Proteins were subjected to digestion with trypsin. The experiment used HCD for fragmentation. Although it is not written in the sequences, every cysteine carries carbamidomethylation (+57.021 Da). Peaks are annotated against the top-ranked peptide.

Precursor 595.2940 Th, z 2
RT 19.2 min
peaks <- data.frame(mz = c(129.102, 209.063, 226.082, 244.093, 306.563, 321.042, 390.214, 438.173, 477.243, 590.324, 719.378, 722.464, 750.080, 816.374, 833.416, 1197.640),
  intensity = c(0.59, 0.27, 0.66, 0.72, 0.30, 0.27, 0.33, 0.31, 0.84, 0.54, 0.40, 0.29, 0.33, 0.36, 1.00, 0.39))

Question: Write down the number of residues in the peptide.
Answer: It has 10 residues.

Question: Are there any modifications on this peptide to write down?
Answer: No, none to report.

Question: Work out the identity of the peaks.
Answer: y3 = 390.214 | y4 = 477.243 | y5 = 590.324 | y6 = 719.378 | y7 = 833.416 | b2 = 244.093 | y7-NH3 = 816.374 | b2-H2O = 226.082

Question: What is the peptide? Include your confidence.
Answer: ENINEISTNR
Confidence: almost certain, 99%
Runners-up: -

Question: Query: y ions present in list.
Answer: y3, y4, y5, y6 and y7.